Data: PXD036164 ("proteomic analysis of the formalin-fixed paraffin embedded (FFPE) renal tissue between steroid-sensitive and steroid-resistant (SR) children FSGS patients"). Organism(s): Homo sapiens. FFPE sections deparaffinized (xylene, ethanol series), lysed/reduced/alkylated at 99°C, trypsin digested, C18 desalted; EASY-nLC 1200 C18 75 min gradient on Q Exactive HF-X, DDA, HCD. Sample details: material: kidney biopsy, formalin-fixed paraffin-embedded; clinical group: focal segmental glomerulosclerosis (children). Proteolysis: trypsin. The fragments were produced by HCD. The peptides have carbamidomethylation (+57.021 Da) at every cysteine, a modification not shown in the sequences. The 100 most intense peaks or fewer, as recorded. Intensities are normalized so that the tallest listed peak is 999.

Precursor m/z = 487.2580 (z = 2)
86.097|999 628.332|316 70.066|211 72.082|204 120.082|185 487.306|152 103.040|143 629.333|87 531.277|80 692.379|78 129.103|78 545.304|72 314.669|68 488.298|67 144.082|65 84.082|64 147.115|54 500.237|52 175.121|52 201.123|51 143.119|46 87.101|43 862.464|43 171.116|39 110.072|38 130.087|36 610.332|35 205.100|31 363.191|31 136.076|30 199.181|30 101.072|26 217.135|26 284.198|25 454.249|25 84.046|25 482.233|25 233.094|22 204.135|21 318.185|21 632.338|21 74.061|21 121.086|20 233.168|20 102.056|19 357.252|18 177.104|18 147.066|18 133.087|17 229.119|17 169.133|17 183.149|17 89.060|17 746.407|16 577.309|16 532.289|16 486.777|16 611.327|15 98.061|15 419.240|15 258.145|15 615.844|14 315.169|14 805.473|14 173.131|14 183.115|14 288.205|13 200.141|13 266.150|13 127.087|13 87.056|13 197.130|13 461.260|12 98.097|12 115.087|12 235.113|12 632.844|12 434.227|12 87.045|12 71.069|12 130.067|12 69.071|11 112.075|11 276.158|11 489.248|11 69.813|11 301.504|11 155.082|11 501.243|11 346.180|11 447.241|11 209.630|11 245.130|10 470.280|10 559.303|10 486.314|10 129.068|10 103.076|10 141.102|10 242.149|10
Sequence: (+27.99)-GFLPPASEK
Probability: 85%
Mods: formylation on the N-terminus | Cleavages seen: 7 of 8 | Neutral mass: 972.501 Da
Annotated peaks:
| m/z | ion |
|---|---|
| 70.07 | P immonium |
| 71.07 | P immonium iso1 |
| 84.05 | E-H2O immonium |
| 84.08 | K-NH3 immonium |
| 86.10 | L/I immonium |
| 87.10 | L/I immonium iso1 |
| 102.06 | E immonium |
| 120.08 | F immonium |
| 121.09 | F immonium iso1 |
| 129.10 | y1-H2O |
| 130.09 | y1-NH3 |
| 147.12 | y1 |
| 205.10 | a2 |
| 233.09 | b2 |
| 258.15 | y2-H2O |
| 266.15 | int PPA |
| 276.16 | y2 |
| 314.67 | y6^2 |
| 315.17 | y6^2 iso1 |
| 318.19 | a3 |
| 346.18 | b3 |
| 363.19 | y3 |
| 434.23 | y4 |
| 531.28 | y5 |
| 610.33 | y6-H2O |
| 611.33 | b6 |
| 628.33 | y6 |
| 629.33 | y6 iso1 |